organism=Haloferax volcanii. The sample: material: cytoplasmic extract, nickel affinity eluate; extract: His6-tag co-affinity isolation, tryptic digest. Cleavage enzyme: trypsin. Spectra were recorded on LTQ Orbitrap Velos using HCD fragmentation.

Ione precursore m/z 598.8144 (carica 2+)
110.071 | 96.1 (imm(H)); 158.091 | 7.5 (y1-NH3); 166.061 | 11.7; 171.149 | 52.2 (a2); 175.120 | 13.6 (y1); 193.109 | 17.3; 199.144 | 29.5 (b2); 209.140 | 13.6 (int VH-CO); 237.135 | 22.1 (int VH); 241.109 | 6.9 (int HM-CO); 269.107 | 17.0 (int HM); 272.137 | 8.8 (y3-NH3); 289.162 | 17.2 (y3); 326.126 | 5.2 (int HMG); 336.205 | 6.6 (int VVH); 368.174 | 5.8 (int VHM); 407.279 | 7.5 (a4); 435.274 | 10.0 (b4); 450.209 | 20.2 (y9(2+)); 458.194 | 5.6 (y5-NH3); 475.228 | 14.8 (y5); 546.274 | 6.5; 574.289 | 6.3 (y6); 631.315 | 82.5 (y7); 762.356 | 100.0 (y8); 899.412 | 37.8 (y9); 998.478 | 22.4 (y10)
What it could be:
* VVVHMGVGEGGR - secure
Molecular formula: C50H85N17O15S
Theoretical neutral mass: 1195.6132 Da
Explained intensity: 95%
Cleavages seen: 8 of 11
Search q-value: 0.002
Order taken from the database: G8-E9